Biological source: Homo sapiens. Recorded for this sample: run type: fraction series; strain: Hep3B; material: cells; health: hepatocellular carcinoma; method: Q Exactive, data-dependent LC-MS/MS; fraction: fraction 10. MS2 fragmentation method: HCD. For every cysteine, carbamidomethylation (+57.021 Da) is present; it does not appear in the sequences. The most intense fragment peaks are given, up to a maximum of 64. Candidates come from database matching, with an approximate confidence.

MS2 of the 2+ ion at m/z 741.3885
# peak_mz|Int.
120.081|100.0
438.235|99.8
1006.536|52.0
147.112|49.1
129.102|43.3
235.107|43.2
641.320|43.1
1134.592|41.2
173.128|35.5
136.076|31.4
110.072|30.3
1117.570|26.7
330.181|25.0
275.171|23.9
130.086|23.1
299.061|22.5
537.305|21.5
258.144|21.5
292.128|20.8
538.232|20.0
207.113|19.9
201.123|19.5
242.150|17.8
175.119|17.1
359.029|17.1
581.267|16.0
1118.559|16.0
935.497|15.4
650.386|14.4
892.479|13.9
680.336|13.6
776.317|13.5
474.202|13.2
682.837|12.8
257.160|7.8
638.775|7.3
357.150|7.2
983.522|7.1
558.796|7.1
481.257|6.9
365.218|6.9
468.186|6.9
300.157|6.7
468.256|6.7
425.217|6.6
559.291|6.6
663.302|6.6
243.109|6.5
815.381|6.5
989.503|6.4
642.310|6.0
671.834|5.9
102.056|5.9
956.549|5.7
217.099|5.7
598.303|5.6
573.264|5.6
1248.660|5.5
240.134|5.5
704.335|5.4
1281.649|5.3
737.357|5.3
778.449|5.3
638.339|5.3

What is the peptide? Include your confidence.
FSIQNNQLVYQK (near certain, 99%)

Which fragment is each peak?
120.081 F immonium
129.102 y1-H2O+
130.086 y1-NH3+
136.076 Y immonium
147.112 y1+
173.128 int SI-CO
201.123 int SI
207.113 a2+
217.099 b2-H2O+
235.107 b2+
242.150 int IQ
243.109 int QN
257.160 y2-H2O+
258.144 y2-NH3+
275.171 y2+
292.128 int YQ
330.181 b3-H2O+
357.150 int QNN
438.235 y3+
537.305 y4+
559.291 y9-NH3++
573.264 b5-NH3+
650.386 y5+
704.335 b6+
778.449 y6+
892.479 y7+
989.503 y8-NH3+
1006.536 y8+
1117.570 y9-NH3+
1134.592 y9+